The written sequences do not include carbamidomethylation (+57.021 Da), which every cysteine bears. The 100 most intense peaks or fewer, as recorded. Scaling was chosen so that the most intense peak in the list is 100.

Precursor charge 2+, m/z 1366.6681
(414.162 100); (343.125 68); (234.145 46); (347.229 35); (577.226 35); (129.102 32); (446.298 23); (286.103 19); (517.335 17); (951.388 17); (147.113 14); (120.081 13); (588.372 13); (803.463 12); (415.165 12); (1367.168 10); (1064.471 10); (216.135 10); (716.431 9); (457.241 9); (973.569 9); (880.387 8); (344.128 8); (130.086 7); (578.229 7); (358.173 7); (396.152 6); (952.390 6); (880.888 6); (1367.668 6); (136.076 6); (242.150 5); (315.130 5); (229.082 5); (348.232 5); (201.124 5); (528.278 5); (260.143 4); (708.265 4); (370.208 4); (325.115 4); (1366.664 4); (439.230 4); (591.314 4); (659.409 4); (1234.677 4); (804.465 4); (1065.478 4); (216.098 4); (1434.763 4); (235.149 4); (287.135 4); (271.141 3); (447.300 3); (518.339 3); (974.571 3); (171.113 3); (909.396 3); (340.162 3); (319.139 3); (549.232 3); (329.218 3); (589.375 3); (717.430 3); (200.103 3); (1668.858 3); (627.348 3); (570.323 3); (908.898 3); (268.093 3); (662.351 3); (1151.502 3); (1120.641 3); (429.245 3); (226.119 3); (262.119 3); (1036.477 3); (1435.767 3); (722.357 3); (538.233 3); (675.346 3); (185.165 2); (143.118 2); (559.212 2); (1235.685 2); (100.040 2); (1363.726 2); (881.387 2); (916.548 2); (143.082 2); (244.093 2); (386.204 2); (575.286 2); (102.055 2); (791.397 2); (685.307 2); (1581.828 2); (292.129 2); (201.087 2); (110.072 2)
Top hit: [Acetyl]-GEGGAYMKDLSFAENFGLSGAAAVISK
Conf.: 0.99
PTMs: acetylation on the N-terminus
Elemental formula: C121H186N30O40S
Cleavages seen: 25 of 26
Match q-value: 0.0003
Marked peaks: b(1) = 100.040 | Imm-E = 102.055 | Imm-F = 120.081 | y(1)-H2O = 129.102 | y(1)-NH3 = 130.086 | Imm-Y = 136.076 | internal-AA = 143.082 | internal-GL-CO = 143.118 | y(1) = 147.113 | internal-GL = 171.113 | internal-GAA = 200.103 | a(2) = 201.087 | internal-LS = 201.124 | internal-SGA = 216.098 | y(2)-H2O = 216.135 | b(2) = 229.082 | y(2) = 234.145 | y(2) 13C = 235.149 | internal-AAV = 242.150 | internal-EN = 244.093 | internal-MK = 260.143 | internal-NF = 262.119 | b(3)-H2O = 268.093 | internal-GAAA = 271.141 | b(3) = 286.103 | internal-SGAA = 287.135 | internal-GAY = 292.129 | a(4) = 315.130 | internal-NFG = 319.139 | b(4)-H2O = 325.115 | y(3)-H2O = 329.218 | b(4) = 343.125 | b(4) 13C = 344.128 | y(3) = 347.229 | y(3) 13C = 348.232 | b(5)-H2O = 396.152 | b(5) = 414.162 | b(5) 13C = 415.165 | y(4) = 446.298 | y(4) 13C = 447.300 | y(5) = 517.335 | y(5) 13C = 518.339 | internal-YMKD = 538.233 | a(6) = 549.232 | b(6)-H2O = 559.212 | b(6) = 577.226 | b(6) 13C = 578.229 | y(6) = 588.372 | y(6) 13C = 589.375 | y(7) = 659.409 | b(13)^2+ = 685.307 | b(7) = 708.265 | y(8) = 716.431 | y(8) 13C = 717.430 | y(9) = 803.463 | y(9) 13C = 804.465 | b(16)^2+ = 880.387 | b(16)^2+ 13C = 880.888 | b(16)^2+ 13C2 = 881.387 | b(17)^2+ = 908.898 | b(17)^2+ 13C = 909.396 | y(10) = 916.548 | b(9) = 951.388 | b(9) 13C = 952.390 | y(11) = 973.569 | y(11) 13C = 974.571 | a(10) = 1036.477 | b(10) = 1064.471 | b(10) 13C = 1065.478 | y(12) = 1120.641 | b(11) = 1151.502 | y(13) = 1234.677 | y(13) 13C = 1235.685 | y(14) = 1363.726 | parent^2+ = 1366.664 | parent^2+ 13C = 1367.168 | parent^2+ 13C2 = 1367.668 | y(15) = 1434.763 | y(15) 13C = 1435.767 | y(16) = 1581.828 | y(17) = 1668.858

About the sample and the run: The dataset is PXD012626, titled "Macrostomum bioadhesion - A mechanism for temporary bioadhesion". Source organism: Macrostomum lignano. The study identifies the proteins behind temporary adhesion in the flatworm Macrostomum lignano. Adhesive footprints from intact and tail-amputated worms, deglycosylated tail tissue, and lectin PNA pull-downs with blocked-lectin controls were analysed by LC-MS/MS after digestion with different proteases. Cleaved with trypsin. Precursors were fragmented using HCD; instrument: Q Exactive.